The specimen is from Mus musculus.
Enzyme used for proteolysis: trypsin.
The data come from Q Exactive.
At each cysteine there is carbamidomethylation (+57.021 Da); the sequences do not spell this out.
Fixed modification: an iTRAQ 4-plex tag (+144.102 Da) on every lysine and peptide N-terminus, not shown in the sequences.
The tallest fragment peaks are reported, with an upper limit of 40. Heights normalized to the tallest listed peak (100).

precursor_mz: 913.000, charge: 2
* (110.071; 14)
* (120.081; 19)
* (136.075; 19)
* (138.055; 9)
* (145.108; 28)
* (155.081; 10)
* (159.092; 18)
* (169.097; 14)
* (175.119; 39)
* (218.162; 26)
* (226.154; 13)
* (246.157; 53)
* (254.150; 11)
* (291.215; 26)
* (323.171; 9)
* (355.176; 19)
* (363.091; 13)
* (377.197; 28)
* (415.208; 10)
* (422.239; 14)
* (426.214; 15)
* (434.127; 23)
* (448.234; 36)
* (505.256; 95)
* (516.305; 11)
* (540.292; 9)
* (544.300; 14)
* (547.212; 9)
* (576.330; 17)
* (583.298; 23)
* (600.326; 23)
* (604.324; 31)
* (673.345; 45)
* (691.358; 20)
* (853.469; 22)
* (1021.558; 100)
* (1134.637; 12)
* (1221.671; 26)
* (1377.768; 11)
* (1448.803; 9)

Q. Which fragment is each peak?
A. 145.11 -> intact tag, 155.08 -> internal PG, 159.09 -> W immonium, 169.10 -> internal PA, 175.12 -> y(1), 218.16 -> a(1), 246.16 -> b(1), 254.15 -> internal PGV, 323.17 -> internal PAPG, 355.18 -> internal PAW, 377.20 -> b(2), 415.21 -> y(3)-NH3, 422.24 -> internal PAPGV, 426.21 -> internal PAWA, 448.23 -> b(3), 505.26 -> b(4), 576.33 -> a(5), 583.30 -> y(5)-NH3, 600.33 -> y(5), 604.32 -> b(5), 673.35 -> b(6)-H2O, 691.36 -> b(6), 853.47 -> y(8), 1021.56 -> y(10), 1134.64 -> y(11), 1221.67 -> y(12), 1377.77 -> y(14), 1448.80 -> y(15)

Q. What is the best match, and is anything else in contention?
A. TMAGVSLPAPGVPAWAR
Match probability: 0.99
Alternative assignments: none found

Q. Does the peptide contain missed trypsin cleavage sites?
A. None were missed.

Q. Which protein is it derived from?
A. Male-enhanced antigen 1 (Mea1, Q64327), residues 133 to 149.